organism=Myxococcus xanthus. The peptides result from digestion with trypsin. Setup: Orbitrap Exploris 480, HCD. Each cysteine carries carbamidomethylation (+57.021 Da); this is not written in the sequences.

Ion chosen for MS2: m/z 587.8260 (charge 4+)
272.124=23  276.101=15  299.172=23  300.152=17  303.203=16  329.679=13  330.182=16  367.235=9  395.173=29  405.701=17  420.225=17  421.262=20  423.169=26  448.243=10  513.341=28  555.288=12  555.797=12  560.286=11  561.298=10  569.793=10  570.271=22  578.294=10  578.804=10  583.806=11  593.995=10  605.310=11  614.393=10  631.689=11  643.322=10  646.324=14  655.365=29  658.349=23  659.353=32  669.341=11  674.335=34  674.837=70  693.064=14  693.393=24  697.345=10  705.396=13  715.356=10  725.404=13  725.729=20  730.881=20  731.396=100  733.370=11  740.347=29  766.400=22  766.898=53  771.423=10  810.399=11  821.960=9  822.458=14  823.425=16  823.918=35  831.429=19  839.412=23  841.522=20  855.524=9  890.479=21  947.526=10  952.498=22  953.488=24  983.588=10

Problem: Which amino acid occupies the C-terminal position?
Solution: That is lysine (K).

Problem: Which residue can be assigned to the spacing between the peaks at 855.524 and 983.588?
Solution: Peak-to-peak difference 128.064; matches glutamine (Q), residue mass 128.059.

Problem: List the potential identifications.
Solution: GVDLALHTHVNHAQQLTPLVGK, firm, 99%

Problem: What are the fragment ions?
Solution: b3 = 272.124, y3 = 303.203, int. PLVG = 367.235, y5 = 513.341, y16+++ = 593.995, y6 = 614.393, y17+++ = 631.689, y18+++ = 655.365, b13-NH3++ = 674.837, y19+++ = 693.064, y19+++ iso1 = 693.393, y20+++ = 731.396, y14++ = 771.423, y15++ = 821.960, y15++ iso1 = 822.458, y8 = 855.524, y16++ = 890.479, y9 = 983.588